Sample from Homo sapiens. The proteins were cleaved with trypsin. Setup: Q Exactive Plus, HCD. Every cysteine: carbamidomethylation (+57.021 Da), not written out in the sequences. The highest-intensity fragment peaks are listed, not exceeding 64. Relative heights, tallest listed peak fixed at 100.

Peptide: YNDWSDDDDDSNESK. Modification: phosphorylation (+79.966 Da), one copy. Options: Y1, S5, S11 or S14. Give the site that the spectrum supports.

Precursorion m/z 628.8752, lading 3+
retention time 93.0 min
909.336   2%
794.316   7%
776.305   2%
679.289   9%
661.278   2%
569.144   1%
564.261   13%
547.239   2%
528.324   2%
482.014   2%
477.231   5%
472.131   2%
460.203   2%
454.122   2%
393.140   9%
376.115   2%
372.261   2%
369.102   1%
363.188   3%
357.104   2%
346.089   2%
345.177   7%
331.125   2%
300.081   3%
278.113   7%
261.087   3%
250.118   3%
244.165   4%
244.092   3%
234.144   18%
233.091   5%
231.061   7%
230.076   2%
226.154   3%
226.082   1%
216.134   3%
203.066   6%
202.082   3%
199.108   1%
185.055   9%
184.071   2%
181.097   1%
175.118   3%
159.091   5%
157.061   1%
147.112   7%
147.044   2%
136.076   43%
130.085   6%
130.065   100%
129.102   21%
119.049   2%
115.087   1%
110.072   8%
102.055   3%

The ion evidence from b2 at 278.113 and b3 at 393.140 matches a modified S5 and not a modification on Y1. A fit to y5 at 564.261, y6 at 679.289 and y7 at 794.316 is obtained with S5 and not with S11. Checked against y2 at 234.144, y5 at 564.261 and y6 at 679.289: S5 fits, no fit for S14. YNDWS[Phospho]DDDDDSNESK, modified at S5.

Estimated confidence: 0.99
Matched peaks: imm. Y at 136.076; y1-H2O at 129.102; y2 at 234.144; y5 at 564.261; y6 at 679.289; internal DS-H2O at 185.055; b3 at 393.140; y1 at 147.112; b2 at 278.113; y7 at 794.316; y3-H2O at 345.177; internal DD at 231.061; y1-NH3 at 130.085; internal DS at 203.066; y4 at 477.231; imm. W at 159.091; imm. E at 102.055; b2-NH3 at 261.087; y2-H2O at 216.134; y3 at 363.188; internal SN at 202.082; a2 at 250.118; internal NE at 244.092; b3-NH3 at 376.115; y8 at 909.336; y6-H2O at 661.278; y7-H2O at 776.305; y4-NH3 at 460.203; internal SNE at 331.125; internal SN-H2O at 184.071; y5-NH3 at 547.239; internal DDD at 346.089; internal ND at 230.076; internal NE-H2O at 226.082